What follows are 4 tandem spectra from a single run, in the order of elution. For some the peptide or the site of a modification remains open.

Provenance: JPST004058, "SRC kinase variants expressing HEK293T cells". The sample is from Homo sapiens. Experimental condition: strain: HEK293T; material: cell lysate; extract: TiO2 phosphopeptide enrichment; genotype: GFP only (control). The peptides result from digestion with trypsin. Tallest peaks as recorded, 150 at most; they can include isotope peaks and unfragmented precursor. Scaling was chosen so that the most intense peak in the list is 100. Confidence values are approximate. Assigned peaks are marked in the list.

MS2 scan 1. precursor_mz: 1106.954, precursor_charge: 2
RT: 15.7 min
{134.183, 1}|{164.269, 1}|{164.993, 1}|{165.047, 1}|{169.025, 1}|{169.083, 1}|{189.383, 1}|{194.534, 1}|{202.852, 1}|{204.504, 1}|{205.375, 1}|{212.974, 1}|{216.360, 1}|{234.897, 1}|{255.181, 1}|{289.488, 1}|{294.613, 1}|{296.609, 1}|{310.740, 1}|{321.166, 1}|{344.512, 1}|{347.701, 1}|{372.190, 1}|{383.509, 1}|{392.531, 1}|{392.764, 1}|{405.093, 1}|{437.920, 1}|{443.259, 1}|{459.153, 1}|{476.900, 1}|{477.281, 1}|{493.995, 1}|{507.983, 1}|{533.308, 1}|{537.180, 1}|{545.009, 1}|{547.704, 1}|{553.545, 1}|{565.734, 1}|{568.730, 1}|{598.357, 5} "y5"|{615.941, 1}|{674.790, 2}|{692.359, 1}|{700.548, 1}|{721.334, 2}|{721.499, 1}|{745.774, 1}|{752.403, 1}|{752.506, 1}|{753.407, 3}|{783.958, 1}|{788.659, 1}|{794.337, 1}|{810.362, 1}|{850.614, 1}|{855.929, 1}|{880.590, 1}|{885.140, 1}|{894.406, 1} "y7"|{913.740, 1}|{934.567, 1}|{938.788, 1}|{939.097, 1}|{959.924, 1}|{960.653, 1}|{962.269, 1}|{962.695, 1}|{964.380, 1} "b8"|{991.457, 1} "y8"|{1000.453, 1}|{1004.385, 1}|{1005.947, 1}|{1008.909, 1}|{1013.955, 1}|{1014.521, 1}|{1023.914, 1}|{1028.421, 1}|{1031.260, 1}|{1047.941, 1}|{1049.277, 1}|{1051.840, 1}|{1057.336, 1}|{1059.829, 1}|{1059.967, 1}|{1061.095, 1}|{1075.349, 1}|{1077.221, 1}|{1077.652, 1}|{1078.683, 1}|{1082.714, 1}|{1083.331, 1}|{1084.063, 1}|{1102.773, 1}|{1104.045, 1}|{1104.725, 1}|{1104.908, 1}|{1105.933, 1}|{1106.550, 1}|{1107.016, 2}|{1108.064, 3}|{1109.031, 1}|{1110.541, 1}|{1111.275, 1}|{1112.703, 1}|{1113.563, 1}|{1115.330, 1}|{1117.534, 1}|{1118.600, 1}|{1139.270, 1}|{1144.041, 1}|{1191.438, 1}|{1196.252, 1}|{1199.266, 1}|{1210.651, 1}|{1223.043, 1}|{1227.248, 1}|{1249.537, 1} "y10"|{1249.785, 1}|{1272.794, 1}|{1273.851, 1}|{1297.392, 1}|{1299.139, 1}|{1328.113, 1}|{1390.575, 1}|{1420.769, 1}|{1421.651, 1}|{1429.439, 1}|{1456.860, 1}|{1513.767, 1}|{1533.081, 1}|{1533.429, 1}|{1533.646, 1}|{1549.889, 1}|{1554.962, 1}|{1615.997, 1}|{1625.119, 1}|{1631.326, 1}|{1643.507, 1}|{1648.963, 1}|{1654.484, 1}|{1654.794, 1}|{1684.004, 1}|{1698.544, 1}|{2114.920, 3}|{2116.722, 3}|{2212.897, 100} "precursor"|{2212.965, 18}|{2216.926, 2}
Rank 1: TPS[Phospho]PKEEDEEPES[Phospho]PPEKK
Match confidence: unlikely, 30%
Other candidates: T[Phospho]PSPKEEDEEPES[Phospho]PPEKK [unlikely, 30%]
The fragments leave the site open.

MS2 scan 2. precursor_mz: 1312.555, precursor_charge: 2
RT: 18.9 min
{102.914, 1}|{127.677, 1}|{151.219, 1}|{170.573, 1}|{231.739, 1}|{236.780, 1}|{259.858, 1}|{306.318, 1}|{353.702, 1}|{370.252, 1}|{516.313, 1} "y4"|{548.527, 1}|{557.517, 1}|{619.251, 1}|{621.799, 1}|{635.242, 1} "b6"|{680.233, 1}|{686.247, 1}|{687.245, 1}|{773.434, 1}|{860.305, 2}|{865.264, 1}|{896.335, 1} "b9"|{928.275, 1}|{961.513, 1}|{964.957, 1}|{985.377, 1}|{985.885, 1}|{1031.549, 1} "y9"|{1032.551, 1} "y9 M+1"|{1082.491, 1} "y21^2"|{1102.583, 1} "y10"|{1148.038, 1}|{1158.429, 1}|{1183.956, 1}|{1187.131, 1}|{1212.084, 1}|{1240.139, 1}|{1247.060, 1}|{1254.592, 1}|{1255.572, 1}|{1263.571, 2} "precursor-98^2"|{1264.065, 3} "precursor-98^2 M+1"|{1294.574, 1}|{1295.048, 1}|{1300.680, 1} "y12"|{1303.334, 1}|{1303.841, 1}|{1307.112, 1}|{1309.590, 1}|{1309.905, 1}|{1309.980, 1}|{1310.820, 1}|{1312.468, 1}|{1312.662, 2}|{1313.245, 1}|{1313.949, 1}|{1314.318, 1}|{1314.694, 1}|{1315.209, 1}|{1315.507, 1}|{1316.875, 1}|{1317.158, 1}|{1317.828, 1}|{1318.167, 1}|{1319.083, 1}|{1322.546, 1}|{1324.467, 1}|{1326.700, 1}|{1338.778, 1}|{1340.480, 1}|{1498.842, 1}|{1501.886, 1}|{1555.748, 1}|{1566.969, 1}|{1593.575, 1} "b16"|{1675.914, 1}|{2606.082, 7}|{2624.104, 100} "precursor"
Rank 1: MAEESSSSSSSSS[Phospho]PTAATSQQQQLK
Match confidence: unlikely, 25%
Other candidates: MAEESSSSSSSS[Phospho]SPTAATSQQQQLK [unlikely, 5%]; MAEESSSSSSS[Phospho]SSPTAATSQQQQLK [unlikely, 5%]
The fragments leave the site open.

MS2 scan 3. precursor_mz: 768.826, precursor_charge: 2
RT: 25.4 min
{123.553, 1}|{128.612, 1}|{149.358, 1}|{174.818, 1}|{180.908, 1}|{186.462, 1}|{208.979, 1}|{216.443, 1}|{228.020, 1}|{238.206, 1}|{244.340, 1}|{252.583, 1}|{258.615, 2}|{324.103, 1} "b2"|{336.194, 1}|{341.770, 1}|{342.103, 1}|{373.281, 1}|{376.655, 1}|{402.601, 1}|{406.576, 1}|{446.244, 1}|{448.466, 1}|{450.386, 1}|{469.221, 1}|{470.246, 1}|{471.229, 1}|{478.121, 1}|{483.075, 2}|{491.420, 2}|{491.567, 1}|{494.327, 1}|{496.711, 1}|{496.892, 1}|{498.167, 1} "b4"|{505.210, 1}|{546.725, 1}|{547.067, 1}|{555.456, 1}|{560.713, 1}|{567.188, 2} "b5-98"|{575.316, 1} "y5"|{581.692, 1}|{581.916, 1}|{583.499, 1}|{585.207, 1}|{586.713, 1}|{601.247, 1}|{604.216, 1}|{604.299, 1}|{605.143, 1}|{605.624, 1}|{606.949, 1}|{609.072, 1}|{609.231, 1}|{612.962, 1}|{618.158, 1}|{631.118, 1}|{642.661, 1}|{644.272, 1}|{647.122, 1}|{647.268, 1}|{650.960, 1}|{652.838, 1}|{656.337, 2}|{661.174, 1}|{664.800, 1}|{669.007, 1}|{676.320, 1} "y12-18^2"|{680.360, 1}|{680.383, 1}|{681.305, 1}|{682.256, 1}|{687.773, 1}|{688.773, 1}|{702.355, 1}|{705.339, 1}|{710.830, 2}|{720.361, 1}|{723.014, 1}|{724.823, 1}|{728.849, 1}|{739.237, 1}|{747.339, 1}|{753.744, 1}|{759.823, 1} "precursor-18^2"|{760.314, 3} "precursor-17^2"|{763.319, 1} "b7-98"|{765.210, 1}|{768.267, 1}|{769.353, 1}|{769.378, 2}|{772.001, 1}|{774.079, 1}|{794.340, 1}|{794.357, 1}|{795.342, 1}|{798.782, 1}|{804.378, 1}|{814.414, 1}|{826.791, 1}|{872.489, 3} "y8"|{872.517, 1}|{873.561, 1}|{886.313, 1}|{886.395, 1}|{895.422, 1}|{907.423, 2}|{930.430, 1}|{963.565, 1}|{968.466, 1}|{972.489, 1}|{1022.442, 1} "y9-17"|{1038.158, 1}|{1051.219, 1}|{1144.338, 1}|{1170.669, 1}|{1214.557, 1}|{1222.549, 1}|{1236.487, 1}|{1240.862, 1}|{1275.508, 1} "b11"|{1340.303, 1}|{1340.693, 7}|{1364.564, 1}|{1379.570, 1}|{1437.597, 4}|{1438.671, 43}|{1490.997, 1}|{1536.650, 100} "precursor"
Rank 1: S[Phospho]RSSS[Phospho]PVTELASR
Match confidence: unlikely, 20%
Other candidates: SRSS[Phospho]S[Phospho]PVTELASR [unlikely, 10%]; SRS[Phospho]SS[Phospho]PVTELASR [unlikely, 10%]
The fragments leave the site open.

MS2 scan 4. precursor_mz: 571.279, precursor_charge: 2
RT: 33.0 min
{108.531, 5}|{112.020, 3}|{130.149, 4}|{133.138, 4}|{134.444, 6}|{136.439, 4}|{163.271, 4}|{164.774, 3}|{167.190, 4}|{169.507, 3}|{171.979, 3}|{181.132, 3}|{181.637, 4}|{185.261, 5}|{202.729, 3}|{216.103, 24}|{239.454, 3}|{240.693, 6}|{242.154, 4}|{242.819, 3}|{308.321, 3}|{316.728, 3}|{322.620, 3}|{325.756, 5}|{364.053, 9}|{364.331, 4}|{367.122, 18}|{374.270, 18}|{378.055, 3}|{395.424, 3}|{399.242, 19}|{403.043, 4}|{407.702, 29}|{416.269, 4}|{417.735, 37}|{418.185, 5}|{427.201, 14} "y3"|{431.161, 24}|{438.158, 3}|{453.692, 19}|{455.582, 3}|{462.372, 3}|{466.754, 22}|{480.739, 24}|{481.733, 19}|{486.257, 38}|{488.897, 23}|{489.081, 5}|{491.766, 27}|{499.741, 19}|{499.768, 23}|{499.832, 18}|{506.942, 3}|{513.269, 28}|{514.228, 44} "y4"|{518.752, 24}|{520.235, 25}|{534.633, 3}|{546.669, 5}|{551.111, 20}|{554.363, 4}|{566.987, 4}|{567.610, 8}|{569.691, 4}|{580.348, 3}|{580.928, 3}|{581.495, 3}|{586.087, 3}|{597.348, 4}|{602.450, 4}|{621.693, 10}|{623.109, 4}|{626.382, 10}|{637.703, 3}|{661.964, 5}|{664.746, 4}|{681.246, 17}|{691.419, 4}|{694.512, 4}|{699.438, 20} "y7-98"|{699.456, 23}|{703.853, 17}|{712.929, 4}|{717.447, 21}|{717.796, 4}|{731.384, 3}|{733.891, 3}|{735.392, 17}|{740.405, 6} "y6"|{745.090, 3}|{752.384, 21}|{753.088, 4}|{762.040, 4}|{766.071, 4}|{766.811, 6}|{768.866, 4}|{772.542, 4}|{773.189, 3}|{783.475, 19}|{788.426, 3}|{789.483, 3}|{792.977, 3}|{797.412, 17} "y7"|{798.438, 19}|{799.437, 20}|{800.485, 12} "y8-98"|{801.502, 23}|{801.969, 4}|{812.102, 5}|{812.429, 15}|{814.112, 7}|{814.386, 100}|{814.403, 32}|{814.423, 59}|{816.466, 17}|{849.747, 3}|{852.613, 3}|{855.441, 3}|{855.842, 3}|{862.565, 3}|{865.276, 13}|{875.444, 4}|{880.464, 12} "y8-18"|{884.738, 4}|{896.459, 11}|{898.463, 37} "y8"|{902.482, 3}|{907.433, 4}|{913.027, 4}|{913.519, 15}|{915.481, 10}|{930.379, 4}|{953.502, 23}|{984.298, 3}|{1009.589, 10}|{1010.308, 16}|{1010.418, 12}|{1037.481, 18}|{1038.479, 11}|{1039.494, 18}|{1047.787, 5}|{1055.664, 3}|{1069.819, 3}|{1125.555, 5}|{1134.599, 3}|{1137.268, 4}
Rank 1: NETGLLSS[Phospho]IK
Match confidence: possible, 50%
Other candidates: NETGLLS[Phospho]SIK [possible, 40%]
The fragments leave the site open.
Protein: CTD small phosphatase-like protein 2 (CTDSPL2, Q05D32)
Species: Homo sapiens